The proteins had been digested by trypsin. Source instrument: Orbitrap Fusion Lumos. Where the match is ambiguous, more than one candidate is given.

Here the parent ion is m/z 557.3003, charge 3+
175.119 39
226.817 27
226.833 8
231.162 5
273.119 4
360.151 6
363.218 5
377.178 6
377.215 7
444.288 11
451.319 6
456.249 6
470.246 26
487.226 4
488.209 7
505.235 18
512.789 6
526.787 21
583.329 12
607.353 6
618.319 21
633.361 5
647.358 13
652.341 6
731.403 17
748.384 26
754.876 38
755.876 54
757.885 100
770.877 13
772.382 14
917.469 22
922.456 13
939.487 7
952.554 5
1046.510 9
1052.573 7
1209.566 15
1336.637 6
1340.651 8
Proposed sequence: [TMTpro]-RYEGEIIQSDR
ID confidence: 50%
Also possible: [TMTpro]-RYEGEILQSDR 50%
I/L variants: identical fragment masses.
Fragment matches (best match):
| m/z | ion |
|---|---|
| 175.119 | y_1 |
| 470.246 | b_5++ |
| 748.384 | b_10++ |
| 917.469 | y_8 |
| 618.319 | y_5 |
| 526.787 | b_6++ |
| 505.235 | y_4 |
| 731.403 | y_6 |
| 1209.566 | y_10 |
| 647.358 | b_8++ |
| 922.456 | b_5-NH3 |
| 583.329 | b_7++ |
| 1046.510 | y_9 |
| 488.209 | y_4-NH3 |
| 377.215 | b_3++ |
| 939.487 | b_5 |
| 1052.573 | b_6 |
| 377.178 | y_3 |
| 607.353 | b_2-NH3 |
| 360.151 | y_3-NH3 |
| 231.162 | b_1++ |
| 273.119 | y_2-NH3 |
| 487.226 | y_4-H2O |